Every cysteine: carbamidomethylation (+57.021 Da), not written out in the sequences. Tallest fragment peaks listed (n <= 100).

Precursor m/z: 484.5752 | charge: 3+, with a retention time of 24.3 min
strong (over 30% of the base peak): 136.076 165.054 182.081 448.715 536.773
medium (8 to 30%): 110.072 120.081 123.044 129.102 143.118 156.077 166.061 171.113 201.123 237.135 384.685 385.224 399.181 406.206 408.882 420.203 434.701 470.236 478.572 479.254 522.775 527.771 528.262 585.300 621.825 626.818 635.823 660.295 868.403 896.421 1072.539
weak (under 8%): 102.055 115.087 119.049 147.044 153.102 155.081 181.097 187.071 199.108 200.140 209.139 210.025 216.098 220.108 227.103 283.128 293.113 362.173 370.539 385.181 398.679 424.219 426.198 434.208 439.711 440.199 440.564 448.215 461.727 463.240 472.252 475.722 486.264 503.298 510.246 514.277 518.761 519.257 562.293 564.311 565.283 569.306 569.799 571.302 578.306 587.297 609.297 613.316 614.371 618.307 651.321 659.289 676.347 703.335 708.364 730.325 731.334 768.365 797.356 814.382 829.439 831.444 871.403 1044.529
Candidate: DIRTKSQGGEPTY 0.99
PTMs: none | Elemental formula: C61H98N18O23 | Precursor error: -1.0 ppm | Backbone bonds with an ion: 5 of 12 | Organism: Homo sapiens | Neutral mass: 1450.704 Da | Peptide ends: one end was not made by the enzyme
Interpreted peaks: 182.081 = y1+ | 283.128 = y2+ | 486.264 = b4+ | 472.252 = b9++ | 1072.539 = b10+ | 536.773 = b10++ | 585.300 = b11++ | 635.823 = b12++ | 362.173 = y3-H2O+ | 527.771 = b10-H2O++ | 528.262 = b10-NH3++ | 626.818 = b12-H2O++ | 201.123 = a2+ | 478.572 = parent-H2O+++ | 102.055 = immonium E | 136.076 = immonium Y

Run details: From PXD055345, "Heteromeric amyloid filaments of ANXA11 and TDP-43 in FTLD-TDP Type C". The sample under study is from Homo sapiens. The proteins had been digested by chymotrypsin. Setup: Q Exactive Plus, HCD.